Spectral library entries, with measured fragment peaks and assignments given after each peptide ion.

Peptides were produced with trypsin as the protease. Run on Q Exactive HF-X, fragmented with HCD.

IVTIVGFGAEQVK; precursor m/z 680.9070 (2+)
101.073 6 Imm-Q
120.083 92 Imm-F
129.104 19 y1-18
130.088 8 y1-17
131.083 7
136.078 8
147.115 21 y1
154.052 7
159.079 6
171.079 9
171.151 25
185.167 73 a2
187.147 36 int TI-28
189.089 42
199.147 22
201.126 11 int VT
204.137 5
207.116 15
213.163 57 b2
215.142 26 int TI
217.085 68
228.137 10 int QV
230.116 9
235.111 16
246.185 7 y2
270.185 7 int IVG
296.201 51 b3-18
303.207 21
314.212 55 b3
322.192 11
357.222 6 y3-17
364.158 14
374.245 8 y3
381.294 9
395.272 6
399.302 10 a4
409.287 27 b4-18
413.282 10 int VTIV
418.236 19
427.298 17 b4
433.177 8
451.184 5
478.277 6
503.290 8 y4
549.278 23
574.328 5 y5
631.349 29 y6
664.304 29
689.327 7
692.377 6
706.381 10
763.376 28
778.420 24 y7
834.419 6
835.441 100 y8
910.445 25
934.510 80 y9
997.479 33
1047.590 16 y10
1048.549 13
1131.641 5
1144.550 18
1148.646 42 y11
1161.618 11
Reliability: almost certain

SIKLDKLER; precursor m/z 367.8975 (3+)
110.073 11
120.083 61
129.104 71
130.088 6
136.078 9
139.023 7
144.068 5
147.115 15
166.064 6
173.131 100 a2
175.121 29 y1
183.116 6 b2-18
189.090 7
191.121 61
199.183 27
201.126 7 b2
219.116 20
221.106 14
227.179 6
233.168 6
234.148 7
249.102 52
251.154 8
254.155 10
256.157 9
258.168 7
262.155 13
263.142 15
267.112 42
273.179 5 y4(2+)
304.166 20 y2
313.192 6
331.202 56
333.214 5
338.187 41
357.220 7 int KLD
362.185 18
369.740 20
375.240 22
380.198 15
387.235 12 y6(2+)
402.240 33
417.251 26 y3
418.261 6
425.261 38
434.262 37
442.270 5
442.771 17 y7-17(2+)
448.244 6
451.283 55 y7(2+)
456.264 5
475.274 6
485.316 6 int KLDK
488.326 52
506.267 6
510.237 29
515.327 34
518.312 6
545.347 14 y4
601.411 60
623.322 12
634.328 10
660.377 22 y5
773.461 18 y6
Reliability: almost certain

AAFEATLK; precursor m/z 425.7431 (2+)
104.054 3
115.088 18 a2
120.082 21 Imm-F
129.104 9 y1-18
130.088 5 y1-17
143.083 100 b2
147.115 12 y1
171.079 4
175.121 4
185.167 17
188.106 2
191.087 69
191.120 3
198.090 1
199.183 7
213.163 4
215.142 3
216.101 2
217.139 5
219.083 28
219.117 1
227.178 10
240.138 4
243.137 5
245.134 3
249.127 4
258.148 15
259.097 3
260.200 3 y2
276.159 23
277.128 3
277.159 3
300.926 2
316.192 2
332.167 4
347.198 2
348.160 2 int AFE
354.705 3 y6(2+)
356.223 5
361.250 3 y3
372.180 3
387.192 19
405.203 13
414.277 1 y4-18
417.251 1
431.197 2
432.287 9 y4
449.211 2 int FEAT
485.269 3
518.288 29
520.285 4
521.285 7
543.322 2 y5-18
559.353 1
561.333 10 y5
574.327 2
613.371 1
631.374 59
637.339 25
708.401 15 y6
736.408 7
762.419 3 y7-17
778.419 2
779.438 4 y7
Reliability: almost certain

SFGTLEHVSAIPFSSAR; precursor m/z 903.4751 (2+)
100.383 6
100.438 4
101.073 3
103.941 3
110.073 5 Imm-H
133.088 4
139.023 4
175.121 6 y1
202.056 6
207.116 4 a2
213.163 3
235.111 4 b2
237.138 5 int HV
267.112 3 int EH
292.132 3 b3
300.932 3
366.183 3 int EHV
367.082 10
375.170 6 b4-18
393.182 7 b4
420.227 3 y4
470.243 3
488.257 5 b5-18
506.267 3 b5
568.131 100
570.130 41
586.323 14 y11(2+)
617.299 6 b6-18
635.310 4 b6
637.341 4
647.320 4 y6-17
650.846 4 y12(2+)
664.350 63 y6
707.387 4 y13(2+)
744.376 9 a7
754.366 5 b7-18
757.912 3 y14(2+)
772.372 22 b7
777.433 14 y7
786.423 10 y15(2+)
808.399 4
808.732 3
843.447 7 a8
848.474 13 y8
853.430 4 b8-18
871.442 25 b8
894.472 18 p-18(2+)
935.506 70 y9
940.459 3 b9-18
958.471 6 b9
1011.500 6 b10-18
1029.510 9 b10
1034.578 33 y10
1114.591 3
1142.599 21 b11
1171.636 31 y11
1212.094 5
1214.673 3
1235.641 6
1236.652 27
1237.655 45
1240.744 4
1300.683 15 y12
1413.780 4
Reliability: almost certain